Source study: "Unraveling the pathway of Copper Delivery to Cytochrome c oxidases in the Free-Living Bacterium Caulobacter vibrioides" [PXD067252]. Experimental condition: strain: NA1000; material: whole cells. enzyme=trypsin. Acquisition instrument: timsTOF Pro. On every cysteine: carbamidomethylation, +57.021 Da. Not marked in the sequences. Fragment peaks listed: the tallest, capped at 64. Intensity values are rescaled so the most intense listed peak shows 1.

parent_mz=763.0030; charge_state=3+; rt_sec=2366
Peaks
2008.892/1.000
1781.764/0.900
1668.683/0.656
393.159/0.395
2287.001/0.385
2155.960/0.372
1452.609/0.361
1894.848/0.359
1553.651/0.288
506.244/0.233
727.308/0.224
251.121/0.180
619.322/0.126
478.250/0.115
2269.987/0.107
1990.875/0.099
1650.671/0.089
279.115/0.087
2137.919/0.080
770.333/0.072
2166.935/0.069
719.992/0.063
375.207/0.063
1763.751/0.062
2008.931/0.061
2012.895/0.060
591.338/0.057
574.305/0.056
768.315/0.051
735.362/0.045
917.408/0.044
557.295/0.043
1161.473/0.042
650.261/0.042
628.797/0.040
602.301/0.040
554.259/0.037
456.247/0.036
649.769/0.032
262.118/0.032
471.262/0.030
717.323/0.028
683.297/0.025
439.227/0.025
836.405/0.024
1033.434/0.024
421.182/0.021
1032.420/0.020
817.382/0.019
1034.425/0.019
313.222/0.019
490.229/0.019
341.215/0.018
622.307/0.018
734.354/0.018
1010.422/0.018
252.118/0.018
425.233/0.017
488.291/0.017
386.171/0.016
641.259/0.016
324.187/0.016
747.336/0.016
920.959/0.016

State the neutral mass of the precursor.
By the relation M = (m/z − 1.00728) × 3, M is 2285.987 Da.

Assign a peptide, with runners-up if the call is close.
MFNLLDTPGHEDFSEDTYR
Chance of being right: 0.99

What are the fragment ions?
a2 251.12, int(FN) 262.12, b2 279.12, b3 393.16, int(PGHE) 421.18, y3 439.23, int(NLLD) 456.25, a4 478.25, int(FNLL) 488.29, b4 506.24, y4 554.26, a5 591.34, b5-NH3 602.30, b5 619.32, y10-NH3^2+ 641.26, y10^2+ 649.77, y5 683.30, b6-NH3 717.32, b6 734.35, y13-H2O^2+ 768.32, y6 770.33, b7-H2O 817.38, y7 917.41, y8 1032.42, y9 1161.47, y12 1452.61, y13 1553.65, y14-H2O 1650.67, y14 1668.68, y15-H2O 1763.75, y15 1781.76, y16 1894.85, y17-H2O 1990.88, y17 2008.89, y18 2155.96, precursor 2287.00

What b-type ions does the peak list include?
b2, b3, b4, b5 and b6.

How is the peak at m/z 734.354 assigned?
It is b6 at m/z 734.354: the first 6 residues (MFNLLD), charge 1+.